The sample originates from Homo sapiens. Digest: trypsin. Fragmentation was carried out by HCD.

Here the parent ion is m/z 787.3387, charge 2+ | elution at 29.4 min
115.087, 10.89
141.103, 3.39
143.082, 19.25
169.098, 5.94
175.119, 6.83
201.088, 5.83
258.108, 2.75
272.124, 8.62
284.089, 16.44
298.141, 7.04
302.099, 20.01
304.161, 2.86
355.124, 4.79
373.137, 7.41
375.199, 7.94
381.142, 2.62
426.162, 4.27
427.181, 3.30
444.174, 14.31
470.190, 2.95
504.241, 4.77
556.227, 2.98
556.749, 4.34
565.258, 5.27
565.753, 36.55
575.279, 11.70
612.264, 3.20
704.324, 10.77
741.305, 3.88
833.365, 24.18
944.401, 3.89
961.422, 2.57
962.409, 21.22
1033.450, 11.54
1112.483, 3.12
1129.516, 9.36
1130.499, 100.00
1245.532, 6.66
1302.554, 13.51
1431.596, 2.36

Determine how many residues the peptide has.
Residues: 15.

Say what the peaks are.
- y1 +R, 175.119
- y2 +Q(deam), 304.161
- y3 +A, 375.199
- y4 +E, 504.241
- y5 +A, 575.279
- y6 +E, 704.324
- y7 +E, 833.365
- y8 +E, 962.409
- y9 +A, 1033.450
- y10 +P, 1130.499
- y10²⁺, 565.753
- y11 +D, 1245.532
- y12 +G, 1302.554
- y13 +E, 1431.596
- b2 +AA, 143.082
- b3 +E, 272.124
- b5 +GD, 444.174
- b7 +PA, 612.264
- b8 +E, 741.305
- y8-H2O, 944.401
- y10-H2O, 1112.483
- y10-H2O²⁺, 556.749
- b5-H2O, 426.162
- a2, 115.087
- int PA-CO, 141.103
- int PA, 169.098
- int AE, 201.088
- int AEG, 258.108
- int EGD-H2O, 284.089
- int PAE, 298.141
- int EGD, 302.099
- int AEGD, 373.137
- int PAEE, 427.181
- int PAEEE, 556.227

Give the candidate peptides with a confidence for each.
AAEGDPAEEEAEAQ(deam)R (99%)

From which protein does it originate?
Protein FAM43A (FAM43A, Q8N2R8), residues 286 to 300.

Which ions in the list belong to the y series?
y1, y2, y3, y4, y5, y6, y7, y8, y9, y10, y11, y12 and y13.

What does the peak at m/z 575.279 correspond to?
At m/z 575.279: y5, corresponding to the last 5 residues (AEAQR), charge 1+.